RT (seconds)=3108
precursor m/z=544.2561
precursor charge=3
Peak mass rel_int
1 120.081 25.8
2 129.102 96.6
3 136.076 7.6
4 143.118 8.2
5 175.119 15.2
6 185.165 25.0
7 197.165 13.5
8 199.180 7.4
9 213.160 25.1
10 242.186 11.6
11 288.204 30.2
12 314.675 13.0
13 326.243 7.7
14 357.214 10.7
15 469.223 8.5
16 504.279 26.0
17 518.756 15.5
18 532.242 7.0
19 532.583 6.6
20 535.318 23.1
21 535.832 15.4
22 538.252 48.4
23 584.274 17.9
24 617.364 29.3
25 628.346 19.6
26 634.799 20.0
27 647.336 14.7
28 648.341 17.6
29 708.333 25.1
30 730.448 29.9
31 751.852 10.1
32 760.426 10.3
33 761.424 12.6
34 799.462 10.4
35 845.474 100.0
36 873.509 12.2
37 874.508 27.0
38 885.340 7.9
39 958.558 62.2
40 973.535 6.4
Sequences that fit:
1. QSFTMVADTPENLR and a sodium ion in place of a proton (+21.982 Da), position not fixed by the fragments [90%]
Source protein: LIM and SH3 domain protein 1 (Lasp1, Q61792)
Location: 60-73
Taxon: Mus musculus
Peaks accounted for: [(120.08, "immonium F"), (175.12, "y1"), (288.20, "y2"), (314.68, "y5^2+"), (469.22, "y8^2+"), (518.76, "y9^2+"), (538.25, "prec-H2O^3+"), (584.27, "y10^2+"), (628.35, "y5"), (634.80, "y11^2+"), (708.33, "y12^2+"), (751.85, "y13^2+"), (885.34, "b8-NH3")]

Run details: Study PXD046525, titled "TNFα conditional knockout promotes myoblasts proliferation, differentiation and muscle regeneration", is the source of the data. Biological source: Mus musculus. Sample conditions: material: primary myoblasts; genotype: floxed control (Tnf flox); time: 2 days differentiation; extract: nuclear protein fraction. Peptides were generated by digestion with trypsin. The peptide ions were fragmented by HCD; the mass spectrometer was Orbitrap Exploris 480.